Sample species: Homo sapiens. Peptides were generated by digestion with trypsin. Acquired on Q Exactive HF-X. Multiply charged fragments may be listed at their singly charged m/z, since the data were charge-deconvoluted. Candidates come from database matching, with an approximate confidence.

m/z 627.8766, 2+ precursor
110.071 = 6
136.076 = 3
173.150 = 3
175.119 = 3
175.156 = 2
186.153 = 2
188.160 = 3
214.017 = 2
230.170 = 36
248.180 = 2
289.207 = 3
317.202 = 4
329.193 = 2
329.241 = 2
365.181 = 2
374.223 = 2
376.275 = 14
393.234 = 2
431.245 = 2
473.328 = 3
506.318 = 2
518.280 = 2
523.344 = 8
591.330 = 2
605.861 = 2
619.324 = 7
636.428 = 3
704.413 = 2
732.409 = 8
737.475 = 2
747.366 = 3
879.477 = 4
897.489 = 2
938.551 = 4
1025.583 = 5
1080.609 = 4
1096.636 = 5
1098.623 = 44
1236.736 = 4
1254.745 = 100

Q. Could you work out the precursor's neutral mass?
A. 1253.739 Da, which is the difference m/z − 1.00728 multiplied by 2.

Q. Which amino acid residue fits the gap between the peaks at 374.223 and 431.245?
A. gap=57.022; residue=glycine (G); residue mass=57.021

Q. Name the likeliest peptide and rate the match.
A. [TMT6plex]-SGGSTLFK[TMT6plex]
Estimated confidence: confident, 99%

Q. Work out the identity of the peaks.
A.
ion	m/z
y1	376.275
y2	523.344
y3	636.428
y4	737.475
y7	938.551
b1	317.202
b2	374.223
b3	431.245
b4	518.280
b5	619.324
b6	732.409
b7	879.477
y2-NH3	506.318
a1	289.207
a5	591.330
a6	704.413
p	1254.745
tag ion	230.170